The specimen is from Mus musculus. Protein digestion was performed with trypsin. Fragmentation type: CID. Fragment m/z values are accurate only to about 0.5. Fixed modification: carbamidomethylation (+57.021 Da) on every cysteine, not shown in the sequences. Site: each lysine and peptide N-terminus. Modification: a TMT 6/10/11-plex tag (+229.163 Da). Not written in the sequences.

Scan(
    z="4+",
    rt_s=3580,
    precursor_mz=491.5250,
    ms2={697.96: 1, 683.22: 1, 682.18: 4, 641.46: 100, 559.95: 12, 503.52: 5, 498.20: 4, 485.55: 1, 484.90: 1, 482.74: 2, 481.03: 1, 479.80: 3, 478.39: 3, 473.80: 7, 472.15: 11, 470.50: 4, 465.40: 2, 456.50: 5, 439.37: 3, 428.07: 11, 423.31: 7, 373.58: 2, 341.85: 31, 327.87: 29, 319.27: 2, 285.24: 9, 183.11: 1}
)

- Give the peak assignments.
  439.37 is y_5 2+; 503.52 is y_6 2+ +Q; 559.95 is y_7 2+ +I; 641.46 is y_8 2+ +Y; 428.07 is y_8 3+; 498.20 is y_10 3+ +PI; 472.15 is b_2 +NQ; 285.24 is b_3 2+ +P; 341.85 is b_4 2+ +I; 479.80 is b_6 2+ +YI

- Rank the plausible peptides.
  #1 NQPIYIQYSNHK (99%)

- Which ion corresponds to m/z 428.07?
  The m/z 428.07 peak is y_8 3+, meaning the last 8 residues (YIQYSNHK), charge 3+.

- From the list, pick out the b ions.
  b2, b3, b4 and b6.